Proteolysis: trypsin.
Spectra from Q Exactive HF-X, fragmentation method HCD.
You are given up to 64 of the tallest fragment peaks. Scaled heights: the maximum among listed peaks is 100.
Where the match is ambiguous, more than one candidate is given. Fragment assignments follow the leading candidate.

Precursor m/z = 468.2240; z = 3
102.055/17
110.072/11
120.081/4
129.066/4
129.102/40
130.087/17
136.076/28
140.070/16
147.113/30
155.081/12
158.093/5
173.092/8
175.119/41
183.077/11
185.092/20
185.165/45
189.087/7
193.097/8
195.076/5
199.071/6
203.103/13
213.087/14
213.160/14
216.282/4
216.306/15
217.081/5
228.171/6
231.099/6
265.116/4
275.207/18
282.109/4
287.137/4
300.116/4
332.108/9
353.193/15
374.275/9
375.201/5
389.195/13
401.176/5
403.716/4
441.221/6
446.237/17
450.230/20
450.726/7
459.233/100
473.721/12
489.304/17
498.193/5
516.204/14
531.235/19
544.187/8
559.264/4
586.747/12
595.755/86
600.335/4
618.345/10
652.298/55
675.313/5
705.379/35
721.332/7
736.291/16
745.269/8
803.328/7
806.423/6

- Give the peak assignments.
  y1 +R (175.12), y3 +AE (375.20), y4 +A (446.24), y6 +ND (675.31), y8^2+ +RD (473.72), y9^2+ +D (531.24), y10^2+ +E (595.76), y11^2+ +L (652.30), b2 +VL (213.16), y1-NH3 (158.09), y2-NH3 (287.14), y10-H2O^2+ (586.75), a2 (185.17), internal-EDR (401.18), internal-EDRD (516.20), imm(E) (102.06)

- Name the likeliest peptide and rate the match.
  VLEDRDNDAAER
Chance of being right: 99%

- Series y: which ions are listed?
  y1, y3, y4, y6, y8, y9, y10 and y11.

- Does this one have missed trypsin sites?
  1 skipped, after R5.

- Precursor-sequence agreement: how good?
  With a calculated m/z of 468.2234, the error comes to +1.2 ppm.

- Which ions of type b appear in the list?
  b2.